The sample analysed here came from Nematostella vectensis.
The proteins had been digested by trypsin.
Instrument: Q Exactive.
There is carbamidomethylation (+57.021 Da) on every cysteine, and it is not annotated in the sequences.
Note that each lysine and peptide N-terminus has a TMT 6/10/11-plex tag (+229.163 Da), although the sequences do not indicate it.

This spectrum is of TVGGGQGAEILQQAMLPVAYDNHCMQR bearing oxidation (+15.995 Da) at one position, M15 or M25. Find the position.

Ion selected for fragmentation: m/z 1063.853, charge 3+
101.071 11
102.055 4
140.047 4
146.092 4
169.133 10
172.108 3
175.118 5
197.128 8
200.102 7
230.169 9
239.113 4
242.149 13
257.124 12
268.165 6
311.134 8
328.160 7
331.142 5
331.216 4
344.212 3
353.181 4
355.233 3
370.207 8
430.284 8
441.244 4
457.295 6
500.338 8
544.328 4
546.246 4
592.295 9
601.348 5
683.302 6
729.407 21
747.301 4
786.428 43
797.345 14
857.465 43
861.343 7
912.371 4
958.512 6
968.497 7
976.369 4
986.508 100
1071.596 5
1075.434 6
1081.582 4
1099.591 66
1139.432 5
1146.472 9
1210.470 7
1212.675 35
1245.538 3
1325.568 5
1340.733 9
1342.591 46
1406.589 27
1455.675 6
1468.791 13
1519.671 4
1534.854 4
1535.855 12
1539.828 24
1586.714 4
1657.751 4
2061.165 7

Site = M25; peptide = TVGGGQGAEILQQAMLPVAYDNHCM[+15.9949]QR. Modification at M25 explains y6 at 861.343, y9 at 1210.470 and y11 at 1406.589; modification at M15 does not.

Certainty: 99%
Fragment ions: 101.07 = Q immonium, 102.06 = E immonium, 169.13 = internal-PV-CO, 172.11 = internal-QA-CO, 175.12 = y1, 197.13 = internal-PV, 200.10 = internal-QA, 230.17 = intact tag, 242.15 = internal-LQ, 257.12 = internal-QQ, 268.17 = internal-PVA, 328.16 = internal-QQA, 331.14 = internal-QAM, 331.22 = b1, 355.23 = internal-ILQ, 370.21 = internal-LQQ, 430.28 = b2, 441.24 = internal-LQQA, 544.33 = b4, 546.25 = y4-CH4SO, 601.35 = b5, 683.30 = y5-CH4SO, 729.41 = b6, 747.30 = y5, 786.43 = b7, 797.35 = y6-CH4SO, 857.47 = b8, 861.34 = y6, 912.37 = y7-CH4SO, 958.51 = a9, 968.50 = b9-H2O, 976.37 = y7, 986.51 = b9, 1071.60 = a10, 1075.43 = y8-CH4SO, 1081.58 = b10-H2O, 1099.59 = b10, 1139.43 = y8, 1146.47 = y9-CH4SO, 1210.47 = y9, 1212.68 = b11, 1245.54 = y10-CH4SO, 1340.73 = b12, 1342.59 = y11-CH4SO, 1406.59 = y11, 1455.68 = y12-CH4SO, 1468.79 = b13, 1519.67 = y12, 1539.83 = b14, 1586.71 = y13-CH4SO, 1657.75 = y14-CH4SO